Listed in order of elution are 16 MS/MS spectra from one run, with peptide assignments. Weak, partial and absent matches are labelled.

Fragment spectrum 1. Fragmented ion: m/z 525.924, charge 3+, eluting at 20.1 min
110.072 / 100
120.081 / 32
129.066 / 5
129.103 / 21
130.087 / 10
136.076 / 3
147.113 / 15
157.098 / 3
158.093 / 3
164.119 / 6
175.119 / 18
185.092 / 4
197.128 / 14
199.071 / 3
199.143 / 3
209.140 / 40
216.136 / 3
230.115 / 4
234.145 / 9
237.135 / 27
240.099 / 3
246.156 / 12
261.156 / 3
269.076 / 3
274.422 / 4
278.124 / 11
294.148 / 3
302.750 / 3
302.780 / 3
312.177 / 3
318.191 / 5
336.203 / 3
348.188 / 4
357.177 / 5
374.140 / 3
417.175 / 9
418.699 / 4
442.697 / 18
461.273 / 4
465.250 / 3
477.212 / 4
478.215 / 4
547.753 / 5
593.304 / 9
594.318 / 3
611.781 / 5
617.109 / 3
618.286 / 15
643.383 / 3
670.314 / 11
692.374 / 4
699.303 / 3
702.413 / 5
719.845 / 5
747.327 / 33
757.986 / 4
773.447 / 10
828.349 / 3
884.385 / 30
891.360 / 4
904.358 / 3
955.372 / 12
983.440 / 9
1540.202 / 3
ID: HVVEQVHEE[Carbamidomethyl]QER - tentative, 40%; alternatively HVVEQVHEEQE[Carbamidomethyl]R - speculative, 35%; alternatively something else - speculative, 25%
The peaks do not settle the modification site.
Fragment annotation for the first candidate: H immonium at 110.072; a2 at 209.140; y5 at 747.327; y6 at 884.385; b2 at 237.135; y6++ at 442.697; y1 at 175.119; y4 at 618.286; y10++ at 670.314; b5 at 593.304; internal VEQ at 357.177; y11++ at 719.845; b3-H2O at 318.191; y8-NH3++ at 547.753; y9-H2O++ at 611.781; b6 at 692.374; b4 at 465.250; y1-NH3 at 158.093; internal VV at 199.143; b3 at 336.203

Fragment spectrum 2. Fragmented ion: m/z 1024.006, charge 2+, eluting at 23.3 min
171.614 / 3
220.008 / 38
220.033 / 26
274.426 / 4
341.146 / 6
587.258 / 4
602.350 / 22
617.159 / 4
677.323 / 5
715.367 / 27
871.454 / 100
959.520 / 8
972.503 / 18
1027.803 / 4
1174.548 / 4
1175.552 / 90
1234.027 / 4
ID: none found

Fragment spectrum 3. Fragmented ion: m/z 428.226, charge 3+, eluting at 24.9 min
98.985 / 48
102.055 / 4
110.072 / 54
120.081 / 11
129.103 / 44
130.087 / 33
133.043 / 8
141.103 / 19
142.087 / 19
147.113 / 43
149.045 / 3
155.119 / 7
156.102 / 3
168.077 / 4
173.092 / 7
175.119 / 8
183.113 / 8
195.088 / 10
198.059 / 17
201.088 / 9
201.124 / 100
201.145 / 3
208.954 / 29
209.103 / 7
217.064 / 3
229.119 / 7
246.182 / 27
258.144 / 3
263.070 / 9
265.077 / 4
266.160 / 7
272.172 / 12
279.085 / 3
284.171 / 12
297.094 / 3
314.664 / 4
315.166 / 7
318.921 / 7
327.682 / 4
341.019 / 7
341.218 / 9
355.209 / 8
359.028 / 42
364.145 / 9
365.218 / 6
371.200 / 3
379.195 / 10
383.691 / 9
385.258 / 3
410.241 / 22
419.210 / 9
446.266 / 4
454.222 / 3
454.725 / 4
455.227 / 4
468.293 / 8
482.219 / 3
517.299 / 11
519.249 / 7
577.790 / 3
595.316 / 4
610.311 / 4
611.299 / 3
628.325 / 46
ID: unassigned

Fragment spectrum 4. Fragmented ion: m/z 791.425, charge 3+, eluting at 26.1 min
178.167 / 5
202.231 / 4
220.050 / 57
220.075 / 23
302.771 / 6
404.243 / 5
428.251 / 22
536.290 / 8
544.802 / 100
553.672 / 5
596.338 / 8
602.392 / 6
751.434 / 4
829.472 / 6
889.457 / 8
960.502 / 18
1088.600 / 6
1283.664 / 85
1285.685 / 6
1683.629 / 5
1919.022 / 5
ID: no confident match

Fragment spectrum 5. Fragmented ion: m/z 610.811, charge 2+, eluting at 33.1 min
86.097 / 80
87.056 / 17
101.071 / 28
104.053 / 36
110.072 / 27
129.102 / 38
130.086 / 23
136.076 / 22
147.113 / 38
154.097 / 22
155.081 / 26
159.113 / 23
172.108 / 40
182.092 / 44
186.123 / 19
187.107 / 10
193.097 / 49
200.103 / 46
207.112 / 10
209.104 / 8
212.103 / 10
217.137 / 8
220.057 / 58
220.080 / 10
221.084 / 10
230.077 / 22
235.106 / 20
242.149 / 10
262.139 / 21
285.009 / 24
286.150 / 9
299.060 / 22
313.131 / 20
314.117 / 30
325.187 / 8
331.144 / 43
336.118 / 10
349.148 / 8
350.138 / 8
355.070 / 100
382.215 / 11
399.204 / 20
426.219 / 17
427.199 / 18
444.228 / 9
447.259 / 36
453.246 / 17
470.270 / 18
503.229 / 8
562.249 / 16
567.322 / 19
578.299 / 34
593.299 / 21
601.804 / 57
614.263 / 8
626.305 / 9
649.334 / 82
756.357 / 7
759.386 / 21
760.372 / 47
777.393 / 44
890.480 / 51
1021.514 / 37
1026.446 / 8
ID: QAMLQAMK[Carbamidomethyl]DK - fair, 75%; alternatively something else - speculative, 25%
Fragment annotation: y5 at 649.334; L/I immonium at 86.097; p-H2O++ at 601.804; y7 at 890.480; y6-NH3 at 760.372; b2 at 200.103; b2-H2O at 182.092; y6 at 777.393; b3 at 331.144; a2 at 172.108; y1 at 147.113; y1-H2O at 129.102; y8 at 1021.514; y3 at 447.259; M immonium at 104.053; y4 at 578.299; b3-NH3 at 314.117; a1 at 101.071; y1-NH3 at 130.086; y2 at 262.139; y6-H2O at 759.386; b3-H2O at 313.131; b4-NH3 at 427.199; b4-H2O at 426.219; internal LQ at 242.149; b4 at 444.228; internal AMK[Carbamidomethyl]D at 503.229; b7-H2O at 756.357

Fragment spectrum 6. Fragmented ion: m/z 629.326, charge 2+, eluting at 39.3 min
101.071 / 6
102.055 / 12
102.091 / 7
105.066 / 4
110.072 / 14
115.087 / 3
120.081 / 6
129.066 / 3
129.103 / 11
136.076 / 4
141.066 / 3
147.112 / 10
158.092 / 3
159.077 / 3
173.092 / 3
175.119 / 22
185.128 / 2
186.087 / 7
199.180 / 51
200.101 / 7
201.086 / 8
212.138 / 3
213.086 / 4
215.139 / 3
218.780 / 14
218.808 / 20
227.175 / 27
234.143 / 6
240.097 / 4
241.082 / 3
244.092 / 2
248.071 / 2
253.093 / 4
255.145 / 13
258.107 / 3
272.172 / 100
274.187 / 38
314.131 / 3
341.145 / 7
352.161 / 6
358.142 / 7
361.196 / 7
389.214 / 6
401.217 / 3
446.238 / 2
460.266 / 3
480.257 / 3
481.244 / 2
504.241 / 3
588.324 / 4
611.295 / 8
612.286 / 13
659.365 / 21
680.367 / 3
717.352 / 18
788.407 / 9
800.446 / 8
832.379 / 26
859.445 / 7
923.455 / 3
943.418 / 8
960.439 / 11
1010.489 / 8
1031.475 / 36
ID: IIAQN[Deamidated]NVDDVR - firm, 98%
Modifications: deamidation on N5
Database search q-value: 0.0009
Protein's organism: Drosophila melanogaster
Fragment annotation: a2 at 199.180; y2 at 274.187; y9 at 1031.475; b2 at 227.175; y7 at 832.379; y1 at 175.119; y6 at 717.352; y8 at 960.439; y8-NH3 at 943.418; Q immonium at 101.071; y3 at 389.214; y4 at 504.241; y1-NH3 at 158.092

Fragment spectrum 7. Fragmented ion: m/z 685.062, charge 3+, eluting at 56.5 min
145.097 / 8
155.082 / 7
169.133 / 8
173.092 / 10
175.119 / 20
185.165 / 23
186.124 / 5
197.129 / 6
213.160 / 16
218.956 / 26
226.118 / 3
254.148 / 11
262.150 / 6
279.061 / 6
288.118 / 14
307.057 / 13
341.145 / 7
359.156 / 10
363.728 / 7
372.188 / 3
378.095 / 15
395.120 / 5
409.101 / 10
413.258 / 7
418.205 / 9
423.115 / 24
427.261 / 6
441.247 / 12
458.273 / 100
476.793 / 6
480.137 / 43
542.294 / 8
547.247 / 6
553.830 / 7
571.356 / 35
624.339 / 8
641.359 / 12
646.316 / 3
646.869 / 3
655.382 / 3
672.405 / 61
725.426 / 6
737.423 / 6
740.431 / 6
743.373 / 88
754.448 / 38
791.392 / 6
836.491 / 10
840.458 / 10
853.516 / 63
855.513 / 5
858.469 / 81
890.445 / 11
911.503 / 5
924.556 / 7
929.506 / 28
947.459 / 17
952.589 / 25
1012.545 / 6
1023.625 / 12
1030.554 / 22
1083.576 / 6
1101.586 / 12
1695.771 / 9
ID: VLENK[Carbamidomethyl]LVVATADATLPVSR - fair, 65%; alternatively VLE[Carbamidomethyl]NKLVVATADATLPVSR - speculative, 10%; alternatively something else - speculative, 25%
The peaks do not settle the modification site.
Fragment annotation for the first candidate: y4 at 458.273; y8 at 858.469; b7 at 853.516; y6 at 672.405; b6 at 754.448; y5 at 571.356; y9 at 929.506; b8 at 952.589; a2 at 185.165; y10 at 1030.554; y1 at 175.119; b2 at 213.160; internal TAD at 288.118; b9 at 1023.625; y4-NH3 at 441.247; b5 at 641.359; y11 at 1101.586; y8-H2O at 840.458; internal AT at 173.092; internal ATAD at 359.156; b7-NH3 at 836.491; b5-NH3 at 624.339; internal PV-CO at 169.133; y11-H2O++ at 542.294; internal AT-CO at 145.097; internal AT-H2O at 155.082; b10-H2O++ at 553.830; b6-NH3 at 737.423; b7++ at 427.261; internal PV at 197.129; b8++ at 476.793; y7-H2O at 725.426; y10-H2O at 1012.545; y11-H2O at 1083.576; y2 at 262.150; y9-H2O at 911.503; y6-NH3 at 655.382; b12-H2O++ at 646.869

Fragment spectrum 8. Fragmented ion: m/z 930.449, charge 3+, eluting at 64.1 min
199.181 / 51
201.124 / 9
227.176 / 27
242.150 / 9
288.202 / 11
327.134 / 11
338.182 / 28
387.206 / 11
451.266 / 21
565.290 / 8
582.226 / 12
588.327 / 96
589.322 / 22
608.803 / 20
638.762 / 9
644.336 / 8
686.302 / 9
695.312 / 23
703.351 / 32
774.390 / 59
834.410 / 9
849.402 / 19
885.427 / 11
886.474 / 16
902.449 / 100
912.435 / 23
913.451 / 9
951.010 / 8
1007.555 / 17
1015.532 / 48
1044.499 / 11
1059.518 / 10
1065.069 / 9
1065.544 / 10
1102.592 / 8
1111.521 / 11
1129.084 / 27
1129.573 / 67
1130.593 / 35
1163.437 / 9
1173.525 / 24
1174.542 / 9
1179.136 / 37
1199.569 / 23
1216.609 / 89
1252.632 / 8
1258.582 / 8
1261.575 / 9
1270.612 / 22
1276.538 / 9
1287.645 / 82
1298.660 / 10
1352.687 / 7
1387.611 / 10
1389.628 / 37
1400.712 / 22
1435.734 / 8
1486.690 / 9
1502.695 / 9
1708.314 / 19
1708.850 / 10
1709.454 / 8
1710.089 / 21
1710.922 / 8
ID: LLC[Carbamidomethyl]NGDK[Carbamidomethyl]WESEIASNLQADHLYR - fair, 70%; alternatively something else - speculative, 30%
Fragment annotation: y7 at 902.449; y4 at 588.327; y10 at 1216.609; y11 at 1287.645; y9 at 1129.573; y6 at 774.390; a2 at 199.181; y8 at 1015.532; b11 at 1389.628; y5 at 703.351; y2 at 338.182; b2 at 227.176; b9 at 1173.525; y10-NH3 at 1199.569; b11++ at 695.312; y12 at 1400.712; y11-NH3 at 1270.612; y3 at 451.266; y10++ at 608.803; b3 at 387.206; y7-NH3 at 885.427; b8 at 1044.499; b12 at 1502.695; b11-H2O++ at 686.302; internal LQ at 242.150; y9++ at 565.290

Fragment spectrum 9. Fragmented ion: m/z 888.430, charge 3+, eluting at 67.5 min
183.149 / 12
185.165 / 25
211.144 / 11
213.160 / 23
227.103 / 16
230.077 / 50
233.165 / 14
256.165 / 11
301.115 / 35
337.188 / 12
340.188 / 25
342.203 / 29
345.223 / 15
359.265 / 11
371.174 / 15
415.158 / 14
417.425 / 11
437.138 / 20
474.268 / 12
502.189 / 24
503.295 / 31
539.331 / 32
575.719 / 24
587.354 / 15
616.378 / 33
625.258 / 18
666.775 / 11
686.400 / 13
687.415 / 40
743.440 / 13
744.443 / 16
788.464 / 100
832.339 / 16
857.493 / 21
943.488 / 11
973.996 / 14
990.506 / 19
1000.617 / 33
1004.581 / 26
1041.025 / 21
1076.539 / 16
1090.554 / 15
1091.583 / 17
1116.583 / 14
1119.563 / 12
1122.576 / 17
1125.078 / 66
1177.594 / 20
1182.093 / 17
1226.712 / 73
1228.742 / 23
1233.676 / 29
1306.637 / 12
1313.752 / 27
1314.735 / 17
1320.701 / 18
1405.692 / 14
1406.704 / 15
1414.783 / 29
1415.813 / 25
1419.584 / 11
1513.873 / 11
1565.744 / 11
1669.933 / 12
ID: unknown

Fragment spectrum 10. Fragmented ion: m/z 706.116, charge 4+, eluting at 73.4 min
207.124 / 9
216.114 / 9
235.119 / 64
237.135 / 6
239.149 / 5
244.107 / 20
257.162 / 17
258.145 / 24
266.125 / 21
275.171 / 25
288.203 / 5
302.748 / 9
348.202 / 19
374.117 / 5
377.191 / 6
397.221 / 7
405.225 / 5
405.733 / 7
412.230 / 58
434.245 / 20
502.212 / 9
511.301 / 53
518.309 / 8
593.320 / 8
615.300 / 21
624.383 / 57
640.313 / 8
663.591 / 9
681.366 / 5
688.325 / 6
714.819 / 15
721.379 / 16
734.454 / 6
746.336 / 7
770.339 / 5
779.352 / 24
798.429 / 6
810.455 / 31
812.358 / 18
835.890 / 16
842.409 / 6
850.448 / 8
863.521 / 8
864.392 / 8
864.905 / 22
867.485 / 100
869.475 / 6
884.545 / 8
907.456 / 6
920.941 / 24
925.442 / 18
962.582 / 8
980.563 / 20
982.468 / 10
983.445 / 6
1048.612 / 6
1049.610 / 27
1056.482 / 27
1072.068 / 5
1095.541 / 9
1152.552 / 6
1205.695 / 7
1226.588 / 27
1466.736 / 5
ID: GIPHIYEGDLMKEDELLGWLVHQK as its M+1 isotope - firm, 99%
Modifications: none
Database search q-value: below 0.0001
Protein's organism: Drosophila melanogaster
Fragment annotation: y7 at 867.485; internal PH at 235.119; y3 at 412.230; y5 at 624.383; y4 at 511.301; y6 at 810.455; b11 at 1226.588; y2 at 275.171; y2-NH3 at 258.145; b16++ at 920.941; internal HQ at 266.125; internal GW at 244.107; y7++ at 434.245; y8 at 980.563; internal IPH at 348.202; y2-H2O at 257.162; b9 at 982.468; internal PH-CO at 207.124; b10 at 1095.541; internal GW-CO at 216.114; internal KEDE at 502.212; y7-NH3 at 850.448; b15++ at 864.392; b5 at 518.309; y6++ at 405.733; y6-NH3++ at 397.221; internal VH at 237.135; y12 at 1466.736; b6 at 681.366; internal EDE at 374.117; b4 at 405.225

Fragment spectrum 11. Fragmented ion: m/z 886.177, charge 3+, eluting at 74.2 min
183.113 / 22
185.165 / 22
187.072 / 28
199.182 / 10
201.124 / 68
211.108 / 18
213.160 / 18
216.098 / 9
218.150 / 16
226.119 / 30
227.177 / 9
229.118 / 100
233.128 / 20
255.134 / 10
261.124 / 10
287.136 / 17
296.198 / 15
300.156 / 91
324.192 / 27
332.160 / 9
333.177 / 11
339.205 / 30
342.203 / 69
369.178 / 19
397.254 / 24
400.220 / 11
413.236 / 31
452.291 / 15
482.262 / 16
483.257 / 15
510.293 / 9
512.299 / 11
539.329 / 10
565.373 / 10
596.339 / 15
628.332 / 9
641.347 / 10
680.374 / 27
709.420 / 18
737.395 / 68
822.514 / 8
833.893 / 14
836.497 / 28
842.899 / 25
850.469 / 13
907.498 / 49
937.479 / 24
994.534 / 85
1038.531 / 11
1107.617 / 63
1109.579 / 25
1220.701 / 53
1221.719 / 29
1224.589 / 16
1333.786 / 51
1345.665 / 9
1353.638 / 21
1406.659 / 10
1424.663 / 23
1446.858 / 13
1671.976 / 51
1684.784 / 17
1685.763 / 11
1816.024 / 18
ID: EVIVSAGAIGSPQILLLSGIGPADHLK as its M+1 isotope - firm, 99%
Modifications: none
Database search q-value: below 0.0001
Protein's organism: Drosophila melanogaster
Fragment annotation: b2 at 229.118; y10 at 994.534; b3 at 342.203; a2 at 201.124; y7 at 737.395; y11 at 1107.617; y12 at 1220.701; y16 at 1671.976; y13 at 1333.786; y9 at 907.498; internal PQ at 226.119; internal PQI at 339.205; y16++ at 836.497; internal AD at 187.072; y6 at 680.374; b3-H2O at 324.192; y3 at 397.254; internal VI-CO at 185.165; b2-H2O at 211.108; y18 at 1816.024; internal VI at 213.160; internal SAGA at 287.136; y14 at 1446.858; y8 at 850.469; internal PQILL at 565.373; internal IL-CO at 199.182; b5-H2O at 510.293; internal IL at 227.177; internal SAG at 216.098

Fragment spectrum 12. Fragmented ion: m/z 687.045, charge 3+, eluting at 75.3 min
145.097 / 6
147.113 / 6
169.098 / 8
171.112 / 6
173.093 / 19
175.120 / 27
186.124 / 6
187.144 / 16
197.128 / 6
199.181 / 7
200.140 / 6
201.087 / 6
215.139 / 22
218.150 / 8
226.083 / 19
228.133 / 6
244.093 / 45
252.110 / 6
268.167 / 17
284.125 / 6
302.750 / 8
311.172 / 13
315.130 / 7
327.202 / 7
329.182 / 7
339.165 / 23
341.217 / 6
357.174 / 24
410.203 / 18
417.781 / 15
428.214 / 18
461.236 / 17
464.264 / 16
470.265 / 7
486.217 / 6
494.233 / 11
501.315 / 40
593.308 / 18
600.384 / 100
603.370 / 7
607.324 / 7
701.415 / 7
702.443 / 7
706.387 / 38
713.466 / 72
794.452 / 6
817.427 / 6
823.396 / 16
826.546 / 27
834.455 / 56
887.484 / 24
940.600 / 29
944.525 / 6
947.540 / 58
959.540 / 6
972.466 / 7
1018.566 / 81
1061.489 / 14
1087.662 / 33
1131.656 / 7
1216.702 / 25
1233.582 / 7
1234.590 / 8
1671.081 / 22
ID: ATLGEADK[Carbamidomethyl]EFNLIVNLVR - good, 90%
Modifications: carbamidomethylation on K8
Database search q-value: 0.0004
Protein's organism: Drosophila melanogaster
Fragment annotation: y5 at 600.384; y6 at 713.466; y4 at 501.315; y9 at 1087.662; y8 at 940.600; y1 at 175.120; y7 at 826.546; y10 at 1216.702; y15++ at 887.484; b2 at 173.093; b3-H2O at 268.167; b11 isotope at 1234.590; b11 at 1233.582; b9 at 972.466; internal IVN at 327.202; y11++ at 701.415; y13++ at 794.452; a2 at 145.097; internal NLI at 341.217

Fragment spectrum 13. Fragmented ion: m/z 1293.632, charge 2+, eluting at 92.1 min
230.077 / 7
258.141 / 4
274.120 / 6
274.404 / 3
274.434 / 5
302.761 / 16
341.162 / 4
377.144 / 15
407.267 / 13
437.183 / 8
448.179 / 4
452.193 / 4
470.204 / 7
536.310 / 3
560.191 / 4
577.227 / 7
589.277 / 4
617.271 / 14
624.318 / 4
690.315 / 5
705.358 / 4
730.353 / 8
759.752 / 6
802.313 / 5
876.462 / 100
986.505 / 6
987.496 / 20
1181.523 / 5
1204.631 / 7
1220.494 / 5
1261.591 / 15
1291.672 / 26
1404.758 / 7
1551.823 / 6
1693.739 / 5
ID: DNFAELESQFISSLQPGWEFIK as its M+1 isotope - firm, 98%
Modifications: none
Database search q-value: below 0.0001
Fragment annotation: y7 at 876.462; y11 at 1291.672; y8-NH3 at 987.496; b3 at 377.144; internal PGWEF at 617.271; y3 at 407.267; internal PGWEFI at 730.353; y12 at 1404.758; b5 at 577.227; b2 at 230.077; internal PGWE at 470.204; y10 at 1204.631; y8-H2O at 986.505; y13 at 1551.823; b10 at 1181.523; b6 at 690.315; b4 at 448.179; y5-NH3 at 705.358; internal PGW at 341.162; y4 at 536.310

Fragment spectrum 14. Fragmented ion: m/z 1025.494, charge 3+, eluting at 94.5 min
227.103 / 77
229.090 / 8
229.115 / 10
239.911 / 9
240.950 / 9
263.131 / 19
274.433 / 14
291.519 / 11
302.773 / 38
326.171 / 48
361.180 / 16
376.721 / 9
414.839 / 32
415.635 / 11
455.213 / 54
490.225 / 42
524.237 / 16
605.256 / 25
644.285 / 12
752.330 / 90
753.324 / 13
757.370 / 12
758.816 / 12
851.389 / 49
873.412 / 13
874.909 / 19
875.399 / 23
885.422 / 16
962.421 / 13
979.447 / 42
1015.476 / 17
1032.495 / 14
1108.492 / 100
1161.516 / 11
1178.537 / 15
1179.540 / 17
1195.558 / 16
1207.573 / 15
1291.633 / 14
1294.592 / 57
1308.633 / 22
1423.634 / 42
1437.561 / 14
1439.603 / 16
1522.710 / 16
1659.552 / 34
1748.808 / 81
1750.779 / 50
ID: NGVQNMLQFYIP[Oxidation]EVESVEQVFDEADR as its M+2 isotope - good, 90%
Modifications: oxidation on P12
Fragment annotation: y9 at 1108.492; y6 at 752.330; y11 at 1294.592; y7 at 851.389; y12 at 1423.634; y4 at 490.225; y8 at 979.447; y5 at 605.256; b11 at 1308.633; b9-NH3 at 1015.476; b10-NH3 isotope at 1179.540; b8 at 885.422; b10 at 1195.558; y13 at 1522.710; y3 at 361.180; b10-NH3 at 1178.537; y10 at 1207.573; b9 at 1032.495; b11-NH3 at 1291.633; y8-NH3 at 962.421; b7 at 757.370; b6 at 644.285

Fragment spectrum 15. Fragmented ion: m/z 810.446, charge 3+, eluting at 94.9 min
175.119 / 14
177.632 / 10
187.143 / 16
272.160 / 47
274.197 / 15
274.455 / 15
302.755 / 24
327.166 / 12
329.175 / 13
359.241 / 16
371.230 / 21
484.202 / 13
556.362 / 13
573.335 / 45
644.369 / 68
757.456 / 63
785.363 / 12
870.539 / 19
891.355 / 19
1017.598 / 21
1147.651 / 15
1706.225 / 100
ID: SALVILAPGAEEMEFIIAADVLR as its M+1 isotope - good, 90%
Modifications: none
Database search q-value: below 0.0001
Protein's organism: Drosophila melanogaster
Fragment annotation: y6 at 644.369; y7 at 757.456; b3 at 272.160; y5 at 573.335; b4 at 371.230; y8 at 870.539; y1 at 175.119; internal PGAEE at 484.202

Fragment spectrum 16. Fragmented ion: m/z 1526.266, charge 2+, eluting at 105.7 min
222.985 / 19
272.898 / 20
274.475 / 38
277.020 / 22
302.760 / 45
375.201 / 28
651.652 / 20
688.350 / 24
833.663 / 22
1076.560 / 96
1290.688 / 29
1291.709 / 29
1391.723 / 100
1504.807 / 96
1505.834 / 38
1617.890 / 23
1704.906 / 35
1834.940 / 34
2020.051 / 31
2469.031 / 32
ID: SQIDTTQQEWESLLTTISSTIEAIEAR as its M+1 isotope - good, 85%; alternatively something else - speculative, 15%
Modifications: none
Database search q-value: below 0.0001
Protein's organism: Drosophila melanogaster
Fragment annotation: y13 at 1391.723; y10 at 1076.560; y14 at 1504.807; y16 at 1704.906; y18 at 2020.051; y12 at 1290.688; y3 at 375.201; y6 at 688.350; y15 at 1617.890

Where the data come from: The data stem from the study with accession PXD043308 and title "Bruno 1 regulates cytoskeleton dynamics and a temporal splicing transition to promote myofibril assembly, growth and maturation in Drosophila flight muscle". The biological material was derived from Drosophila melanogaster. Recorded for this sample: material: flight muscle. The protease used was trypsin. Fragment spectra were generated by HCD and measured on Q Exactive HF.